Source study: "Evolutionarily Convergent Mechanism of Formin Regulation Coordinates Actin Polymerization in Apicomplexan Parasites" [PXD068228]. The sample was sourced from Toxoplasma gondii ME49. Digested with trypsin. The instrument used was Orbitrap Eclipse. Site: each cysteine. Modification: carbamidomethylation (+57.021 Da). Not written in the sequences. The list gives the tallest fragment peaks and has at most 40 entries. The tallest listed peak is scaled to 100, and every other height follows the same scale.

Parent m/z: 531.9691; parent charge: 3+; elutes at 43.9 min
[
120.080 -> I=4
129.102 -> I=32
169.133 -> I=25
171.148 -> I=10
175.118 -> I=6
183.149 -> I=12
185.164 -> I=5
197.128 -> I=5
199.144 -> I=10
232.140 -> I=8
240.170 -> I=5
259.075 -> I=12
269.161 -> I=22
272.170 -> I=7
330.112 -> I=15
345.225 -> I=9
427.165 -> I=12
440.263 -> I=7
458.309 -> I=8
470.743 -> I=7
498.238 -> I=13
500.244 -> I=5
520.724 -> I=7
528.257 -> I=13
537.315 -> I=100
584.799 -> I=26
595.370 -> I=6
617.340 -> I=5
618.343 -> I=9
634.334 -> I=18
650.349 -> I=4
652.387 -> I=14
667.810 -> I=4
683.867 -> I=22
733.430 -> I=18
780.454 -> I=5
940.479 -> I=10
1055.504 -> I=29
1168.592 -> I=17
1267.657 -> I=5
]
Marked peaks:
| m/z | ion |
|---|---|
| 175.118 | y1 +R |
| 232.140 | y2 +G |
| 345.225 | y3 +L |
| 458.309 | y4 +L |
| 595.370 | y5 +H |
| 652.387 | y6 +G |
| 780.454 | y7 +Q |
| 940.479 | y8 +C |
| 470.743 | y8 2+ |
| 1055.504 | y9 +D |
| 528.257 | y9 2+ |
| 1168.592 | y10 +I |
| 584.799 | y10 2+ |
| 1267.657 | y11 +V |
| 634.334 | y11 2+ |
| 683.867 | y12 2+ +V |
Suggested sequence: KVVVIDCQGHLLGR
Probability: 99%
Other candidates: -
Chemical formula: C69H120N22O19S
Mass error: +2.1 ppm
Bonds covered: 12 of 13
Taxon: Toxoplasma gondii
Precursor neutral mass: 1592.885 Da
Order not fixed by the main ion series: K1-V2